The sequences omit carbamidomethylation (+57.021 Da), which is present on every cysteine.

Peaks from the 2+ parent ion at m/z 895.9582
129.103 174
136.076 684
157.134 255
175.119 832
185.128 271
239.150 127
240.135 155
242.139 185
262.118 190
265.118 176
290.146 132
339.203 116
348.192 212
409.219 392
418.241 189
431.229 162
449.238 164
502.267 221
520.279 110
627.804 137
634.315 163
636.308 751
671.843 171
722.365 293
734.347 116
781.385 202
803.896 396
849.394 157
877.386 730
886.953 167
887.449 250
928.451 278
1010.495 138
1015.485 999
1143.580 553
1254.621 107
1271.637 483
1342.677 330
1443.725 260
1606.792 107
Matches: {"ALYTAQKSFFSEKDR": "almost certain"}
Mods: none
Formula: C81H123N21O25
Theoretical neutral mass: 1789.8999 Da
Precursor error: +1.1 ppm
Intensity explained: 72%
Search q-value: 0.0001
Protein: Type IV major pilin protein PilA (pilA, Q59589)
Taxon: Myxococcus xanthus
Stretches of unproven order: A1-L2, S11-E12
Annotation:
* 136.076 = Imm-Y
* 157.134 = a2
* 175.119 = y1
* 185.128 = b2
* 265.118 = int(YT)
* 290.146 = y2
* 348.192 = b3
* 418.241 = y3
* 431.229 = b4-H2O
* 449.238 = b4
* 502.267 = b5-H2O
* 520.279 = b5
* 627.804 = y10-NH3++
* 634.315 = y5
* 671.843 = y11++
* 722.365 = y12++
* 781.385 = y6
* 803.896 = y13++
* 886.953 = precursor-H2O++
* 887.449 = precursor-NH3++
* 928.451 = y7
* 1015.485 = y8
* 1143.580 = y9
* 1254.621 = y10-NH3
* 1271.637 = y10
* 1342.677 = y11
* 1443.725 = y12
* 1606.792 = y13

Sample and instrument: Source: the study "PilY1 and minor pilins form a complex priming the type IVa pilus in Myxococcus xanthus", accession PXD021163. The sample was obtained from Myxococcus xanthus DK 1622. Experimental condition: strain: DK1622 derivative. For digestion, trypsin was used. These spectra were measured on Q Exactive.